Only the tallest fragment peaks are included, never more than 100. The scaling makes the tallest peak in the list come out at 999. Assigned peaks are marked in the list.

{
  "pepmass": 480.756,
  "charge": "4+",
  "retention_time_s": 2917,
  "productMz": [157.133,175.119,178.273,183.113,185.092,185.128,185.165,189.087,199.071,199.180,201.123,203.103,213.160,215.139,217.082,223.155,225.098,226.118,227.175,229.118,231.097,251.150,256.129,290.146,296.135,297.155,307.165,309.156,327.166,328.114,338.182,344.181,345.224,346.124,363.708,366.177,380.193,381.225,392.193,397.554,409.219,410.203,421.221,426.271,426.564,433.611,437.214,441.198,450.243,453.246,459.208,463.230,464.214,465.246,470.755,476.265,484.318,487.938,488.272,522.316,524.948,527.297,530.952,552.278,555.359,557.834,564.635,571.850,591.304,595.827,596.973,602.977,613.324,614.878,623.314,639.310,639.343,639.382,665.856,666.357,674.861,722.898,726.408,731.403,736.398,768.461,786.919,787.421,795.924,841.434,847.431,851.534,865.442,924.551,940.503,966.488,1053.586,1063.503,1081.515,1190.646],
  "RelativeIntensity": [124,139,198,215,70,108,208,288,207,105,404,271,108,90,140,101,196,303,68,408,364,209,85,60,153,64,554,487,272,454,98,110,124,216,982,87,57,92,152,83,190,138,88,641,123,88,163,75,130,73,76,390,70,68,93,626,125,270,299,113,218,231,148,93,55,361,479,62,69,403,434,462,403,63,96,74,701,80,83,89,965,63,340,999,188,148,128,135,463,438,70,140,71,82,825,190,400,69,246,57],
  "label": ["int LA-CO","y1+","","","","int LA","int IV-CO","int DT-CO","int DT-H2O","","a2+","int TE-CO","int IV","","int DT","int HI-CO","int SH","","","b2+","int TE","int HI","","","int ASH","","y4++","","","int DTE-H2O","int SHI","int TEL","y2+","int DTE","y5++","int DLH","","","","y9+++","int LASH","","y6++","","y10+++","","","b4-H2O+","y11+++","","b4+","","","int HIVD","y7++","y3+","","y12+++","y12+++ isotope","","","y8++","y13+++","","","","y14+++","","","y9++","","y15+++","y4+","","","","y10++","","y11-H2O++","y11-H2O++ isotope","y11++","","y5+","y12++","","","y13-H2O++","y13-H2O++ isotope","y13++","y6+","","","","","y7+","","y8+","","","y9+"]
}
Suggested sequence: IDTELASHIVDLHMK(ac)R
ID confidence: fairly high
Not ruled out: none close
Chemical formula: C83H138N24O26S | Intensity explained: 69% | Bonds covered: 15 of 15 | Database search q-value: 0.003 | Taxon: Saccharomyces cerevisiae | Observed mass: 1918.995 Da | Order not shown by the fragments: none

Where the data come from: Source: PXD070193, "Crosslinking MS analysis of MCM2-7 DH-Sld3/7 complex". The sample originates from Saccharomyces cerevisiae. Sample details: run type: fraction series; material: purified MCM2-7 double hexamer-Sld3/Sld7 protein complex; treatment: BS3 crosslinking; dose: 5 mM BS3; extract: tryptic peptides, size exclusion enriched crosslinked peptides; fraction: SEC fraction 8. The proteins underwent trypsin digestion. MS/MS acquired on Orbitrap Fusion Lumos.